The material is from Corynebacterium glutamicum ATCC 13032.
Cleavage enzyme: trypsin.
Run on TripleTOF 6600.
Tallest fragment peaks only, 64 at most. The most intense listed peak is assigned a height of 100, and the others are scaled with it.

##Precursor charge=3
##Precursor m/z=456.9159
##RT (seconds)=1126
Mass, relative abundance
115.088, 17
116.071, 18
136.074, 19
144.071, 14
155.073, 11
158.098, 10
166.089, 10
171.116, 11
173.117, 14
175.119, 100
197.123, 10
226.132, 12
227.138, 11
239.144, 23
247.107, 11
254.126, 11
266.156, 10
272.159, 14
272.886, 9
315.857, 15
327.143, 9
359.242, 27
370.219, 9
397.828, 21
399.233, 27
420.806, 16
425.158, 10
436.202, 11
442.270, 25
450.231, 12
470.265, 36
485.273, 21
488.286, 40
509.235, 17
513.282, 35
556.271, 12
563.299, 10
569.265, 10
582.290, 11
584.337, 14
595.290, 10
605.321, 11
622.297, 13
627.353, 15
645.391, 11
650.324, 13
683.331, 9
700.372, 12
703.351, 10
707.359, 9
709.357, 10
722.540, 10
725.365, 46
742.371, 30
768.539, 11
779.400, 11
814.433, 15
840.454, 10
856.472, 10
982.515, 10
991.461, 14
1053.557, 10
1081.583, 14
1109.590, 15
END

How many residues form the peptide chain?
11 residues long.

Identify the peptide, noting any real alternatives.
#1 (ac)-TVRNPDREAIR (confident, 99%)

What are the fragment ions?
a1: 116.071
y1: 175.119
y3: 359.242
b3: 399.233
y4-18: 470.265
y4: 488.286
b4: 513.282
y5-17: 627.353
b6-18: 707.359
b6: 725.365
y6-17: 742.371
y7: 856.472
y9-17: 1109.590